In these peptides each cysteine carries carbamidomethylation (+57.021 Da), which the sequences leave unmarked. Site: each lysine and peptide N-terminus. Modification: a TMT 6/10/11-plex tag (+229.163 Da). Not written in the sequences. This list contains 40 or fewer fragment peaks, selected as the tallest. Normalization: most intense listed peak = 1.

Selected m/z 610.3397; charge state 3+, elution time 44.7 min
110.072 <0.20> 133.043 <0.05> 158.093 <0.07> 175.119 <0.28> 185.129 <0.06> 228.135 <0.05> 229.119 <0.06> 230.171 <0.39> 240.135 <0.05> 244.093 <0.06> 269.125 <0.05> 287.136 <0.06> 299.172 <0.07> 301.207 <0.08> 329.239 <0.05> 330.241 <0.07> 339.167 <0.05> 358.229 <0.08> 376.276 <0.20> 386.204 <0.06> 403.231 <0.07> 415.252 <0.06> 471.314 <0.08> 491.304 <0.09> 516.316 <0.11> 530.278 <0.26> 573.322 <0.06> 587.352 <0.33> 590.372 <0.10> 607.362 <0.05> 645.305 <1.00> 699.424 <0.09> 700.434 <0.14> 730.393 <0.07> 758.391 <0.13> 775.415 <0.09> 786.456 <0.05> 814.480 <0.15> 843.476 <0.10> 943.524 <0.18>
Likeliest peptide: QLLDSGVCHVDK (very high)
Chemical formula: C73[13C]8H135N19[15N]2O24S | Cleavages seen: 8 of 11 | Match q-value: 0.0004 | From protein: KN motif and ankyrin repeat domain-containing protein 2 (Kank2, Q8BX02) | Location: 677-688 | Species: Mus musculus | Neutral mass: 1827.997 Da | Order not shown by the fragments: L3-D4, V7-H9
Fragment assignments:
110.072,imm. H
133.043,imm. C(cam)
230.171,whole tag
358.229,b1
376.276,y1
471.314,b2
491.304,y2
590.372,y3
699.424,b4
786.456,b5
843.476,b6

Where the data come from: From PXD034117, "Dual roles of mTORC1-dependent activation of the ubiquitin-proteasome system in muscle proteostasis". organism=Mus musculus. Sample details: material: skeletal muscle. For digestion, trypsin was used. The experiment used Q Exactive HF as its mass spectrometer.